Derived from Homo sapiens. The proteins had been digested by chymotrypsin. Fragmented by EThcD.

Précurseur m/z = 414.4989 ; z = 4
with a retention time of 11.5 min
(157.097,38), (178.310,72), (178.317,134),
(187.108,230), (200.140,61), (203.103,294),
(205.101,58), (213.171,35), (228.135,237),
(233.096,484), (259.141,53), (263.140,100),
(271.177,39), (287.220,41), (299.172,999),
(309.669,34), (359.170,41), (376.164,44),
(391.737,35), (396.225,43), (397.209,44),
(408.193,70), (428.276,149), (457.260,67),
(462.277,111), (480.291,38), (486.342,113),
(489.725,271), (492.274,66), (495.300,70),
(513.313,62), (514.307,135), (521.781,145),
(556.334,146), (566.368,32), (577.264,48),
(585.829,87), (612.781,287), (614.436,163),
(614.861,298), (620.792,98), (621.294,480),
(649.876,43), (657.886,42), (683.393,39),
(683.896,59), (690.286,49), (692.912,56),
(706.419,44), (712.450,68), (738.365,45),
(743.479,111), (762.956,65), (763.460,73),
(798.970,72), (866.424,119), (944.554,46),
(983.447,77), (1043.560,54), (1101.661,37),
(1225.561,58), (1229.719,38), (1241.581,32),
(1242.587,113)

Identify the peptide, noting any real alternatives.
1. NIIKKESNRQRVGL, 99%

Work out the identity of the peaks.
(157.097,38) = n/a, (178.310,72) = n/a, (178.317,134) = n/a,
(187.108,230) = n/a, (200.140,61) = a2, (203.103,294) = n/a,
(205.101,58) = n/a, (213.171,35) = n/a, (228.135,237) = b2,
(233.096,484) = n/a, (259.141,53) = n/a, (263.140,100) = n/a,
(271.177,39) = n/a, (287.220,41) = n/a, (299.172,999) = n/a,
(309.669,34) = n/a, (359.170,41) = n/a, (376.164,44) = n/a,
(391.737,35) = n/a, (396.225,43) = y10(3+), (397.209,44) = n/a,
(408.193,70) = n/a, (428.276,149) = z4, (457.260,67) = z8(2+),
(462.277,111) = c11(3+), (480.291,38) = n/a, (486.342,113) = c4,
(489.725,271) = n/a, (492.274,66) = n/a, (495.300,70) = c12(3+),
(513.313,62) = n/a, (514.307,135) = n/a, (521.781,145) = z9(2+),
(556.334,146) = z5, (566.368,32) = n/a, (577.264,48) = n/a,
(585.829,87) = z10(2+), (612.781,287) = n/a, (614.436,163) = c5,
(614.861,298) = c10(2+), (620.792,98) = n/a, (621.294,480) = n/a,
(649.876,43) = z11(2+), (657.886,42) = y11(2+), (683.393,39) = n/a,
(683.896,59) = n/a, (690.286,49) = n/a, (692.912,56) = c11(2+),
(706.419,44) = z12(2+), (712.450,68) = n/a, (738.365,45) = n/a,
(743.479,111) = c6, (762.956,65) = z13(2+), (763.460,73) = z13(2+)+i,
(798.970,72) = n/a, (866.424,119) = n/a, (944.554,46) = c8,
(983.447,77) = n/a, (1043.560,54) = z9+H, (1101.661,37) = n/a,
(1225.561,58) = n/a, (1229.719,38) = n/a, (1241.581,32) = n/a,
(1242.587,113) = n/a

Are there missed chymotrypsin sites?
Zero.

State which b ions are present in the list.
b2.

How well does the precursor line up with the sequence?
The calculated m/z is 414.4982, so the error is +1.6 ppm.

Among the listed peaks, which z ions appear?
z4, z5, z8, z9, z10, z11, z12 and z13.